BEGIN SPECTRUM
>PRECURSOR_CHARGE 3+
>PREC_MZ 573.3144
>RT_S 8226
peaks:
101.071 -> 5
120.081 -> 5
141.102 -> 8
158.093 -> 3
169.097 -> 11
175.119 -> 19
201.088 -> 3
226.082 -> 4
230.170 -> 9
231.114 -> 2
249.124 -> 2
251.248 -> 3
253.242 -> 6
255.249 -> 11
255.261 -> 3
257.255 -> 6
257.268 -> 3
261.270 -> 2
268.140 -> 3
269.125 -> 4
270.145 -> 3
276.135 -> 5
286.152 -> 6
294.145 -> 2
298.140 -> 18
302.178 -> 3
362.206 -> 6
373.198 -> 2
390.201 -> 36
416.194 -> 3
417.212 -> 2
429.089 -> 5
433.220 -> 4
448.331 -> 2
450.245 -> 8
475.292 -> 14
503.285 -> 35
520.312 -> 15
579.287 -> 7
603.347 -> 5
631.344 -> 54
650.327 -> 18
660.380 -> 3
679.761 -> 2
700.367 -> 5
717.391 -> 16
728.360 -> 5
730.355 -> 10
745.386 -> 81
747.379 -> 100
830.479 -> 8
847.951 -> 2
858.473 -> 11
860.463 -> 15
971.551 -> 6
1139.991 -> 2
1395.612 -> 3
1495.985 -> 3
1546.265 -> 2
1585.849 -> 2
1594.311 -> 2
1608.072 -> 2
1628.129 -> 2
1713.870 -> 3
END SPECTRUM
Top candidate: (tmt)-C(cam)LQNILPAEFQR, probability 0.99
Modified residues: a TMT 6/10/11-plex tag on the N-terminus and carbamidomethylation on C1; Precursor error: +1.7 ppm; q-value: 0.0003; Protein match: Histamine N-methyltransferase (A0A3Q2DCM0); Position in protein: 34-45; Protein's organism: Cyprinodon variegatus; Order not fixed by the main ion series: F10-Q11
Fragment annotation: imm. Q (101.071), imm. F (120.081), internal PA-28 (141.102), y1-17 (158.093), internal PA (169.097), y1 (175.119), internal AE (201.088), cleaved tag (230.170), internal FQ (276.135), y2-17 (286.152), internal PAE (298.140), a1 (362.206), b1 (390.201), y3-17 (433.220), y3 (450.245), a2 (475.292), b2 (503.285), y4 (579.287), a3 (603.347), b3 (631.344), y5 (650.327), a4 (717.391), b4-17 (728.360), y6-17 (730.355), b4 (745.386), y6 (747.379), a5 (830.479), b5 (858.473), y7 (860.463), b6 (971.551)

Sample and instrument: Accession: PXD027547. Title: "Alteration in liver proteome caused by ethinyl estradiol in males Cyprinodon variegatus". Species sampled: Cyprinodon variegatus. Experimental condition: run type: fraction series; material: liver; sex: male; TMT mix: 5 ethinyl estradiol 100 ng/L pools and 5 solvent control (DMSO) pools; time: 7 days exposure. Digested with trypsin. The instrument in this experiment was LTQ Orbitrap Elite.